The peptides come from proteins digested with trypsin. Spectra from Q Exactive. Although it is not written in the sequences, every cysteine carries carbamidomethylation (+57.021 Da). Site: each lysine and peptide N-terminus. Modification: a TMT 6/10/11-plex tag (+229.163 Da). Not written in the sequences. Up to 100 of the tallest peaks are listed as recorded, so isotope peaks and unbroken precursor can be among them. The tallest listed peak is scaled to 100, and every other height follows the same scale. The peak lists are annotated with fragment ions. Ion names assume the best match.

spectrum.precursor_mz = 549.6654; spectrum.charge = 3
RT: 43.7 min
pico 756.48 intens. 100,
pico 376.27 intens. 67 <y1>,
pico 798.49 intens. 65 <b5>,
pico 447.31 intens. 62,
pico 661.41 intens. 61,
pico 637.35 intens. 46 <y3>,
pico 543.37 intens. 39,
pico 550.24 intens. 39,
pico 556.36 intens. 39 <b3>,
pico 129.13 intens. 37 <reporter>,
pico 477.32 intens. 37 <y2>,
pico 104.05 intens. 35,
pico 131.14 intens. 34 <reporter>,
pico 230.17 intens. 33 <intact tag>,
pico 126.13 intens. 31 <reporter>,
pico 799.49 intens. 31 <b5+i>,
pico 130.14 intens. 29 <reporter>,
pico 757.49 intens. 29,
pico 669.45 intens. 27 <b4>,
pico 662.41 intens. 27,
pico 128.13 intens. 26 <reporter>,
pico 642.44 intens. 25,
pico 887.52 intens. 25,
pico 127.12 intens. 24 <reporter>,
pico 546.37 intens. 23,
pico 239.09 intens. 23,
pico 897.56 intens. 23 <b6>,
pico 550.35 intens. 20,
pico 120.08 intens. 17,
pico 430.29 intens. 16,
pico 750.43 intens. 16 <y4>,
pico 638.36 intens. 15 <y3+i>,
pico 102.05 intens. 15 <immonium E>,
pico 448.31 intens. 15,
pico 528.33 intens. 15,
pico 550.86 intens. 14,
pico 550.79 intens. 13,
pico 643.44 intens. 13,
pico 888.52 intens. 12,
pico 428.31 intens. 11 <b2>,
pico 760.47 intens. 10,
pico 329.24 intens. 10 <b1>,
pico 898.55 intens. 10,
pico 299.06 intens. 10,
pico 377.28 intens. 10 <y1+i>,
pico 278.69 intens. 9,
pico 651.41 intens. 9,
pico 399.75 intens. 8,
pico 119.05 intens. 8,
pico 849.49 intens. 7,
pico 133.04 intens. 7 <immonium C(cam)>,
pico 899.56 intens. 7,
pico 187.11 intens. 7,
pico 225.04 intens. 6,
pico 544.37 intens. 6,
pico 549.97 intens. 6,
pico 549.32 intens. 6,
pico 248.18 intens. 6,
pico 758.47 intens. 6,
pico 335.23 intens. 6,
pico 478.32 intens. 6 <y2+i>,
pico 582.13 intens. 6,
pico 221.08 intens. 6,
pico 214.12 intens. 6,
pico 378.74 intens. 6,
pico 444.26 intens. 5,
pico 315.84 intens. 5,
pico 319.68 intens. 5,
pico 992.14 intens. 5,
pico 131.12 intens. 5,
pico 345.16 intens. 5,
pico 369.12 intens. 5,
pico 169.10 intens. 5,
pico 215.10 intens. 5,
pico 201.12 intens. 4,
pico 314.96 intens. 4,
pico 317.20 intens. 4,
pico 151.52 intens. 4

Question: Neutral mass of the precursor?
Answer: It is 1645.974 Da, since (m/z − 1.00728) × 3 gives that value.

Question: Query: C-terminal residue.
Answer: It is lysine (K).

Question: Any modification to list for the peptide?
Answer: No, none.

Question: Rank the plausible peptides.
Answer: VVQLEVLCTK
Estimated probability: 99%

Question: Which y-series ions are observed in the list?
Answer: y1, y2, y3 and y4.